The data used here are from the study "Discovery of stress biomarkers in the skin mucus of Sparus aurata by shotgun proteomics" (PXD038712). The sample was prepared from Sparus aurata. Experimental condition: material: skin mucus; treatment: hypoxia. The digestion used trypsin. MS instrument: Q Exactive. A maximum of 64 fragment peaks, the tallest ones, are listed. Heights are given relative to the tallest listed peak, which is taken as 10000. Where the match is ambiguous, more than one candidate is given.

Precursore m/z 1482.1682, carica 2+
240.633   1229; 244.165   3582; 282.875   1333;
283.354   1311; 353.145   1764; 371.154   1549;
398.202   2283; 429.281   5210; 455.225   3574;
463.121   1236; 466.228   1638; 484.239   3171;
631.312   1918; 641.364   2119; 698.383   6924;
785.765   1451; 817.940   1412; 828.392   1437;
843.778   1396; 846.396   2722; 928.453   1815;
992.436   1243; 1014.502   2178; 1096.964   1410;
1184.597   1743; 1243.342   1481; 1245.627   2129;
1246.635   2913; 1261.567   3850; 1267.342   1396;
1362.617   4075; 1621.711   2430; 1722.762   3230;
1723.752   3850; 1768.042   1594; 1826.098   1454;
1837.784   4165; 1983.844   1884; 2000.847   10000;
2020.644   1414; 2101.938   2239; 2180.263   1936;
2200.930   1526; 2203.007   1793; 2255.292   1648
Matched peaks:
y2 +PK	244.165
y4 +GK	429.281
y6 +PD	641.364
y7 +G	698.383
y10 +GC(+57.02)V	1014.502
y12 +SC(+57.02)	1261.567
y13 +T	1362.617
y15 +C(+57.02)V	1621.711
y16 +T	1722.762
y17 +D	1837.784
y18 +Y	2000.847
b4-H2O	371.154
b5-H2O	484.239
b6-H2O	631.312
b8-H2O	846.396
internal PDGK	398.202
y16+i	1723.752
First choice: EGTTLFNTVYDTC(+57.02)VTSC(+57.02)GC(+57.02)VGPDGKPK, probable, 90%
Modifications: carbamidomethylation on C13, carbamidomethylation on C17 and carbamidomethylation on C19; Molecular formula: C124H195N33O45S3; Monoisotopic mass: 2962.3147 Da; Mass error: +2.4 ppm; Explained intensity: 57%; Cleavages seen: 11 of 26